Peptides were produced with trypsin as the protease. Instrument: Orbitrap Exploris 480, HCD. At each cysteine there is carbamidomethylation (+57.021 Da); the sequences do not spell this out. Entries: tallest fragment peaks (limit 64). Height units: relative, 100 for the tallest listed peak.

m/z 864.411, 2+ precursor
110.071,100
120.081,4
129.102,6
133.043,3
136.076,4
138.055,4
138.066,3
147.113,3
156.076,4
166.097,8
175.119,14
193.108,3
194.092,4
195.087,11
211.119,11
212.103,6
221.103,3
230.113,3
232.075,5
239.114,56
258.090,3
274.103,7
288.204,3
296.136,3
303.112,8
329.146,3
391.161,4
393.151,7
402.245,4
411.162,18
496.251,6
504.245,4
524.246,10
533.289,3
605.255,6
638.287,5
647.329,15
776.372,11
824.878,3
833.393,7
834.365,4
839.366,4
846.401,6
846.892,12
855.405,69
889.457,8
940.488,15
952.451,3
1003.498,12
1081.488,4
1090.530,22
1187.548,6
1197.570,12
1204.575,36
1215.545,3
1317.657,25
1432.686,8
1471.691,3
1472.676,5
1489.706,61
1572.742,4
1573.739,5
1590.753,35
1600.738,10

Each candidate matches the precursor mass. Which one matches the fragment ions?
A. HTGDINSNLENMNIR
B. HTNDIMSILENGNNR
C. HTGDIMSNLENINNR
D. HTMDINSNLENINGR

Selected: A, HTGDINSNLENMNIR.

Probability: 0.99
Peak assignments: 110.07 imm. H; 855.41 prec-H2O²⁺; 1489.71 y(13); 239.11 b(2); 1204.58 y(10); 1590.75 y(14); 1317.66 y(11); 1090.53 y(9); 411.16 b(4); 647.33 y(5); 175.12 y(1); 1003.50 y(8); 776.37 y(6); 211.12 a(2); 524.25 b(5); 1432.69 y(12); 889.46 y(7); 274.10 internal TGD; 393.15 b(4)-H2O; 496.25 a(5); 1187.55 y(10)-NH3; 1472.68 y(13)-NH3; 1573.74 y(14)-NH3; 638.29 b(6); 1572.74 y(14)-H2O; 402.25 y(3); 1081.49 b(10); 839.37 b(8); 221.10 b(2)-H2O; 533.29 y(4); 296.14 b(3); 288.20 y(2); 952.45 b(9); 1471.69 y(13)-H2O